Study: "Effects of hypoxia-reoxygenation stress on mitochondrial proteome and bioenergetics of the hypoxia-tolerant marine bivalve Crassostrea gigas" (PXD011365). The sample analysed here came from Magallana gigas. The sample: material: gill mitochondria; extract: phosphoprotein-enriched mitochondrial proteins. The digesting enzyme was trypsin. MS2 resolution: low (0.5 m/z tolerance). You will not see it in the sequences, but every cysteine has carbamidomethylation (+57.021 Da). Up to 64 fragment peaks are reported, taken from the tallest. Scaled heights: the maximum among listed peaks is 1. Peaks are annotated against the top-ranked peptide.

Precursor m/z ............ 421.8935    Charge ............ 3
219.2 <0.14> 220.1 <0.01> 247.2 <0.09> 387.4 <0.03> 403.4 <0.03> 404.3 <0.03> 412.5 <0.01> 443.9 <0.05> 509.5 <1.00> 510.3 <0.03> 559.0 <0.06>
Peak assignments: y6++ at 387.4, y7++ +I at 443.9, y8++ +M at 509.5, y9++ +V at 559.0, b2+ +FV at 247.2, a2+ at 219.2
Suggested sequence: FVMISHFNLR
Posterior probability: 90%
PTMs: none
Formula: C59H90N16O13S
Monoisotopic mass: 1262.6594 Da
Explained intensity: 92%
Backbone bonds with an ion: 4 of 9
Measured neutral mass: 1262.659 Da
Order taken from the database: S5-R10